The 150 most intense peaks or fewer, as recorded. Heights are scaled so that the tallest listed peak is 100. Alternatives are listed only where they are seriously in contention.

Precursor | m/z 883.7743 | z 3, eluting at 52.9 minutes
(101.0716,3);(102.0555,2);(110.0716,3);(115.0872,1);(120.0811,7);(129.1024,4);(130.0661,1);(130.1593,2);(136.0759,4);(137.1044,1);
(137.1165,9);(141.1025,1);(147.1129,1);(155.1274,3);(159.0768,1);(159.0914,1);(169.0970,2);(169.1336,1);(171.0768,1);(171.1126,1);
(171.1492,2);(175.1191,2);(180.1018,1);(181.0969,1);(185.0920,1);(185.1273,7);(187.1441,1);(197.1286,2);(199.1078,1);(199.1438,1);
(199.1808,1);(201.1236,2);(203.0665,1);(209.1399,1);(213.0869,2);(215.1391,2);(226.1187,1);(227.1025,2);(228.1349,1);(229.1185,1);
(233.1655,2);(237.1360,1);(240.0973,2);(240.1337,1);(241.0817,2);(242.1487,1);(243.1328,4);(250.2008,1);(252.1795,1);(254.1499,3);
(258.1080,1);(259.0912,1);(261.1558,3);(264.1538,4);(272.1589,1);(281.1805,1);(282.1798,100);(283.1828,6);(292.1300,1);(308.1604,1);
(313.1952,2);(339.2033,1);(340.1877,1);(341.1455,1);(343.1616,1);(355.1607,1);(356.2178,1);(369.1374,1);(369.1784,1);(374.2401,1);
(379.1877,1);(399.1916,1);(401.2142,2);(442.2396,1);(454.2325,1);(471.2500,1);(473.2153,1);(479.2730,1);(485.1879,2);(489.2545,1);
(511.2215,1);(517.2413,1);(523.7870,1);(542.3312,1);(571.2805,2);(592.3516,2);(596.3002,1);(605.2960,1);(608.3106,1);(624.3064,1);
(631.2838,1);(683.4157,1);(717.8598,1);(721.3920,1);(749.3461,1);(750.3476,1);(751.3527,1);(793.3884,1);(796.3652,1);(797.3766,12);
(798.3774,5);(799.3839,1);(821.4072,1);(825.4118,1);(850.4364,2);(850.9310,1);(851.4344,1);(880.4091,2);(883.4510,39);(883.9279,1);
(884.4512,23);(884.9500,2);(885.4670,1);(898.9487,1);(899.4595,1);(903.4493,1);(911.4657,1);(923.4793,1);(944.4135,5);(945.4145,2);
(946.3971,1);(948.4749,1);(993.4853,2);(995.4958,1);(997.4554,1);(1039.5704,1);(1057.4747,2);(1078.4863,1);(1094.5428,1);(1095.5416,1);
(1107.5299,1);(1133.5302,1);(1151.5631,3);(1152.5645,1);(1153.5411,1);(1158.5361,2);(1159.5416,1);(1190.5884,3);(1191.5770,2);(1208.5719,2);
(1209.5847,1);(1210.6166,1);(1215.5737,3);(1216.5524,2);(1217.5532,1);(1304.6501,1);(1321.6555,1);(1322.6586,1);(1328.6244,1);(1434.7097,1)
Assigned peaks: y1 (155.1274) | y3 (313.1952) | y4 (442.2396) | y5 (571.2805) | y7 (797.3766) | y7++ (399.1916) | y8 (944.4135) | y9 (1057.4747) | y10 (1158.5361) | y11 (1215.5737) | y12 (1328.6244) | b2 (250.2008) | b4 (479.2730) | b4++ (240.1337) | b5 (592.3516) | b6 (721.3920) | b7 (850.4364) | b9 (1107.5299) | b10 (1208.5719) | b11 (1321.6555) | y1-H2O (137.1165) | y2-NH3 (209.1399) | y8-CH4SO (880.4091) | y10-CH4SO (1094.5428) | y11-CH4SO (1151.5631) | b10-H2O (1190.5884) | b10-NH3 (1191.5770) | b11-NH3 (1304.6501) | Imm-Q (101.0716) | Imm-E (102.0555) | y7 M+1 (798.3774) | y7 M+2 (799.3839) | b7 M+1 (851.4344) | y8 M+1 (945.4145) | y10-CH4SO M+1 (1095.5416) | y11-CH4SO M+1 (1152.5645) | y10 M+1 (1159.5416) | b10 M+1 (1209.5847) | b11 M+1 (1322.6586)
Leading candidate: LK[Label:13C(6)15N(2)]NDIEEQETLLGTIM[Oxidation]PEEESAK[Label:13C(6)15N(2)]
Posterior probability: 99%
Other candidates: none
Modifications: a heavy SILAC label on K2, oxidation on M16 and a heavy SILAC label on K23 | Chemical formula: C99[13C]12H185N23[15N]4O44S | Error: -2.4 ppm | Intensity explained: 22% | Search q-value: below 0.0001 | Order taken from the database: L1-K2, N3-D4, Q8-E9, P17-E18, S21-A22

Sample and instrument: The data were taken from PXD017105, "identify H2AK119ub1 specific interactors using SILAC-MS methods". The sample comes from Homo sapiens. Digestion was done with trypsin. Acquisition details: instrument Q Exactive, fragmentation HCD.